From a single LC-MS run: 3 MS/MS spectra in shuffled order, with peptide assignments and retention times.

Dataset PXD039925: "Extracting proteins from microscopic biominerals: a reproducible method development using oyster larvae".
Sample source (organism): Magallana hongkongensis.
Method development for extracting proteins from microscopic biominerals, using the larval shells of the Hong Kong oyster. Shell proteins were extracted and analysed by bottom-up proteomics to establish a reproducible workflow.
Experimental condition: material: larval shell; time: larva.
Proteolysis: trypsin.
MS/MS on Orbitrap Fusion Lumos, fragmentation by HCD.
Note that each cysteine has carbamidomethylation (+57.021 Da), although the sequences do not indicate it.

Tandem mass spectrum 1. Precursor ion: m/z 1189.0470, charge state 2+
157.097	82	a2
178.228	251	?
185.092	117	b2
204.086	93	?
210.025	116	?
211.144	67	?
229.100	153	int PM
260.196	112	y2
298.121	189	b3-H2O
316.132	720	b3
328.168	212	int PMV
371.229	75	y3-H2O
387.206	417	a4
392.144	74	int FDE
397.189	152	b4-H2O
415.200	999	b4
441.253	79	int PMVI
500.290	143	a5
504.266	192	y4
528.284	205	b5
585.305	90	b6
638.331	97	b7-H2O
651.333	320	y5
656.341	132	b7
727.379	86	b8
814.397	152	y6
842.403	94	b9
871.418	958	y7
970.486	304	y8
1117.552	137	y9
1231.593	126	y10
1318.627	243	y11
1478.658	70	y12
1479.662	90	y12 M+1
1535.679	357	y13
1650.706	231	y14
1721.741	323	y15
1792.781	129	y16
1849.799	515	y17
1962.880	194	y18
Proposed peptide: SPMVIGAAN(+0.98)GCSNFVGYFDELK, 99%
Recorded at 100.3 min

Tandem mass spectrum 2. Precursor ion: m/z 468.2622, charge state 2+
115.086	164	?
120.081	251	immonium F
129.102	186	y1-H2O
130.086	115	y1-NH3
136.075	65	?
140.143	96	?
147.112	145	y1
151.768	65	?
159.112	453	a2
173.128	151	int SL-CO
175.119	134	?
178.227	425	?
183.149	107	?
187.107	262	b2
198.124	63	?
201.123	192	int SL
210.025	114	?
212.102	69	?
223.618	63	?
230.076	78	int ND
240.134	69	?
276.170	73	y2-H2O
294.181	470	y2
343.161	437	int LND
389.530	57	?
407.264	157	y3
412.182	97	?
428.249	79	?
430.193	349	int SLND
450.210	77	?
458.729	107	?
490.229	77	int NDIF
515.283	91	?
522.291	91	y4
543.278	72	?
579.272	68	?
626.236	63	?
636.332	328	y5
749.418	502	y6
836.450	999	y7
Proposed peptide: VSLNDIFK, 99%
Recorded at 65.8 min

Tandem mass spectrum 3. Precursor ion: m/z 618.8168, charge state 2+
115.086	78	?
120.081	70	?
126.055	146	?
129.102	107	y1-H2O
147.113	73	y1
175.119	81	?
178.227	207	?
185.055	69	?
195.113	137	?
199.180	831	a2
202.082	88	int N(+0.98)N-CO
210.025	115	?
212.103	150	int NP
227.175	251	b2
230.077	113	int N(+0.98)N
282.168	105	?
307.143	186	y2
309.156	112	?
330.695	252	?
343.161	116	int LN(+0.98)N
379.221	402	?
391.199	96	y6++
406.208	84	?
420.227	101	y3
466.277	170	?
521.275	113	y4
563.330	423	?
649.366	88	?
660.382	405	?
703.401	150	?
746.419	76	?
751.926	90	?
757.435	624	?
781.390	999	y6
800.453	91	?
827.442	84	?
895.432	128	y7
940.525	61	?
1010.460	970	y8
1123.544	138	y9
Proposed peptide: LLN(+0.98)NPYTLCK, 98%
Recorded at 49.8 min